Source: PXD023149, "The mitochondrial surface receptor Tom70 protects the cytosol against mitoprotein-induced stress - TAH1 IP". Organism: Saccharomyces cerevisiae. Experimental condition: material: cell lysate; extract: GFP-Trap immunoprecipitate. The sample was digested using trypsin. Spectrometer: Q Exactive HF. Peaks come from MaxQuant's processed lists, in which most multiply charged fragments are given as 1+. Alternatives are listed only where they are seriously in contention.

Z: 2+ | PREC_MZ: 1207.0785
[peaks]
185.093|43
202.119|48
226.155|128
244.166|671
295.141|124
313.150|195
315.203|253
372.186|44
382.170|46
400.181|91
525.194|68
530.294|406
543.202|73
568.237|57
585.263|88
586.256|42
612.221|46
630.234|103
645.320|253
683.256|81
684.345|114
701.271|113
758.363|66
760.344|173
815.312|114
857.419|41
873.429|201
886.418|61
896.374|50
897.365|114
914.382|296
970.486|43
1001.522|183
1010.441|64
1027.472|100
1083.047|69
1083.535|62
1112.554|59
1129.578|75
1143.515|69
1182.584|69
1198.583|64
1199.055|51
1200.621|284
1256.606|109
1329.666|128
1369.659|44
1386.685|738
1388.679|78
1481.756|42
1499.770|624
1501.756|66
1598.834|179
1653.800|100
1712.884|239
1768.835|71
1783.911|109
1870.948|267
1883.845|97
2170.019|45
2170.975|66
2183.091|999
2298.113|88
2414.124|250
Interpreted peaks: 185.093 [internal-PS] | 226.155 [y2-18] | 244.166 [y2] | 295.141 [internal-PSQ-18] | 313.150 [internal-PSQ] | 315.203 [y3] | 372.186 [internal-SANV] | 400.181 [internal-PSQS] | 525.194 [b5-18] | 530.294 [y5] | 543.202 [b5] | 585.263 [internal-PSQSAN] | 612.221 [b6-18] | 630.234 [b6] | 645.320 [y6] | 683.256 [b7-18] | 701.271 [b7] | 760.344 [y7] | 815.312 [b8] | 873.429 [y8] | 896.374 [b9-18] | 897.365 [b9-17] | 914.382 [b9] | 1001.522 [y9] | 1010.441 [b10-17] | 1027.472 [b10] | 1083.047 [y21-18^2] | 1083.535 [y21-17^2] | 1112.554 [y10-17] | 1129.578 [y10] | 1200.621 [y11] | 1329.666 [y12] | 1369.659 [y13-17] | 1386.685 [y13] | 1481.756 [y14-18] | 1499.770 [y14] | 1598.834 [y15] | 1653.800 [b16] | 1712.884 [y16] | 1768.835 [b17] | 1783.911 [y17] | 1870.948 [y18] | 1883.845 [b18] | 2183.091 [y21] | 2298.113 [y22]
Candidates, best first:
1) DDPSQSANVLGEAQKLN(+0.98)DSQAPK, 99%
Theoretical neutral mass: 2412.1405 Da
Bonds covered: 18 of 22
From protein: Immunoglobulin G-binding protein A (spa, P38507)
Position in protein: 70-92
Organism: Staphylococcus aureus
Stretches of unproven order: P3-Q5, S19-Q20, P22-K23